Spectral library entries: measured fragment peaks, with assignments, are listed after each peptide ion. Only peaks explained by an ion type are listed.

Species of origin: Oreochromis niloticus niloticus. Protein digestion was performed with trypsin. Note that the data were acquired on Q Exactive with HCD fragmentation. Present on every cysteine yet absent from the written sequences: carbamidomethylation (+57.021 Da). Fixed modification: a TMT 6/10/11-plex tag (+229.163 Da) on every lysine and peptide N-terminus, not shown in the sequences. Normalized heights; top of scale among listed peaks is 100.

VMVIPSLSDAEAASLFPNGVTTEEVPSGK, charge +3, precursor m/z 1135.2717
1860.999,2 (b16)
1695.925,2 (b15-H2O)
1690.884,3 (y14)
1582.838,2 (b14-H2O)
1543.817,21 (y13)
1513.819,3 (b13)
1442.775,5 (b12)
1371.745,5 (b11)
1332.723,3 (y11)
1242.698,4 (b10)
1176.630,13 (y9)
1171.660,9 (b9)
1075.585,6 (y8)
1056.634,5 (b8)
974.534,5 (y7)
969.600,10 (b7)
951.594,3 (b7-H2O)
856.515,9 (b6)
845.943,3 (y14++)
845.495,6 (y6)
838.507,5 (b6-H2O)
772.912,2 (y13++ 13C)
772.412,2 (y13++)
716.450,15 (y5)
672.432,100 (b4)
644.434,3 (a4)
617.382,97 (y4)
599.371,2 (y4-H2O)
571.271,9 (internal PSLSDA)
559.347,31 (b3)
531.354,3 (a3)
520.329,5 (y3)
500.235,17 (internal PSLSD)
469.239,3 (internal PNGVT)
461.187,3 (internal TTEE)
460.279,12 (b2)
433.296,7 (y2)
403.145,5 (internal SDAE)
385.209,3 (internal PSLS)
376.275,9 (y1)
368.192,9 (internal PNGV)
329.238,7 (b1)
316.114,5 (internal DAE)
298.175,3 (internal IPS)
280.165,5 (internal IPS-H2O)
274.103,4 (internal SDA)
272.124,4 (internal AEA)
269.124,14 (internal PNG)
230.170,17 (cleaved tag)
212.103,9 (internal PN)
201.123,3 (internal SL)
201.087,13 (internal AE)
187.071,3 (internal DA)
185.092,4 (internal PS)
167.081,5 (internal PS-H2O)
159.076,3 (internal AS)
141.066,2 (internal AS-H2O)
120.081,5 (F immonium)
Assignment confidence: firm